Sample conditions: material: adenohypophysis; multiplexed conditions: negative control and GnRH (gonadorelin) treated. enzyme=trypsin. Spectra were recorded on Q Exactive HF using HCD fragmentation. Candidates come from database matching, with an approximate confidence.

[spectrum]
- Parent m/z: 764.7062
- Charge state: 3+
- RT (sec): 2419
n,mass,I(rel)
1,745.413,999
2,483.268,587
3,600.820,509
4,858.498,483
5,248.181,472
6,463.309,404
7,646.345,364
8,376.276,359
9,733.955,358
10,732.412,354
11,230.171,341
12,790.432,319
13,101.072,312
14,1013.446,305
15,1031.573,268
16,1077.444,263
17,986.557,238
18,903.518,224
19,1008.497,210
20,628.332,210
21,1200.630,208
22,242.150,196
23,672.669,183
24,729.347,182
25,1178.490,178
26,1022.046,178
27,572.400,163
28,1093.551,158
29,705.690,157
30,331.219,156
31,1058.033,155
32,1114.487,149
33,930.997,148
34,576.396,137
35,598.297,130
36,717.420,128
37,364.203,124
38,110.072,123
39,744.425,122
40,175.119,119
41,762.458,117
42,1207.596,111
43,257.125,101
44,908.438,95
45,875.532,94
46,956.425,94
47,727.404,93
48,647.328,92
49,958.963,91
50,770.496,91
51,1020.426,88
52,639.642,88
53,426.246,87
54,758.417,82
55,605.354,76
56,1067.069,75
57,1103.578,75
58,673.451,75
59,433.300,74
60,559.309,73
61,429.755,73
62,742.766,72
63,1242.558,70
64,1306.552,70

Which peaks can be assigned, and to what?
175.119 y1, 426.246 y4, 483.268 y5, 598.297 y6, 1020.426 y10, 1077.444 y11, 1178.490 y12, 1306.552 y13, 331.219 b1, 559.309 b3, 646.345 b4, 745.413 b5, 858.498 b6, 986.557 b7, 956.425 y10-CH4SO, 1013.446 y11-CH4SO, 1242.558 y13-CH4SO, 628.332 b4-H2O, 727.404 b5-H2O, 717.420 a5, 101.072 Imm-Q, 230.171 intact tag

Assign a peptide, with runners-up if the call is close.
(tmt)-TPMSVLQQTGGSM(ox)MDGPGPR
Posterior probability: 85%
Could also be: (tmt)-TPMSVLQQTGGSMM(ox)DGPGPR (confidence 15%)
Same sequence; the site is what is uncertain.

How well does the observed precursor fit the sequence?
Using the theoretical m/z of 764.7043, one obtains an error of +2.5 ppm.

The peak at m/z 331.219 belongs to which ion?
m/z 331.219 represents b1, namely the first residue (T), charge 1+.

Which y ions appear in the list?
y1, y4, y5, y6, y10, y11, y12 and y13.